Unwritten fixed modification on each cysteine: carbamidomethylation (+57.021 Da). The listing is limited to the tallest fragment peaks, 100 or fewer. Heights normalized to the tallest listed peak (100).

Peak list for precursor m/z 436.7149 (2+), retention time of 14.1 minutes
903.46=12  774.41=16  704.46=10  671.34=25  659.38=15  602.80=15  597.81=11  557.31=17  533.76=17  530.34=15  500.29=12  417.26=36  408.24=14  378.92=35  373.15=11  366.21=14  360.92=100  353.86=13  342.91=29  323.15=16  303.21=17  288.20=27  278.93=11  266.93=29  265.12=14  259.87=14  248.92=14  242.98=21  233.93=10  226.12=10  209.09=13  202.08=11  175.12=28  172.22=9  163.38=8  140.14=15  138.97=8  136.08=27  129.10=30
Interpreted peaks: 175.12 y1+, 288.20 y2+, 500.29 y4+, 557.31 y5+, 671.34 y6+, 202.08 b2+
Ranked matches:
  SNNGPDLR, very strong
Modified residues: none; Formula: C34H57N13O14; Theoretical neutral mass: 871.4148 Da; Share of listed intensity explained: 16%; Cleavages seen: 5 of 7; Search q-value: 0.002; Order not fixed by the main ion series: S1-N2, P5-D6

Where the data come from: Enzymatic digestion was performed using trypsin. The measurements used LTQ Orbitrap Elite as the mass spectrometer and HCD for fragmentation.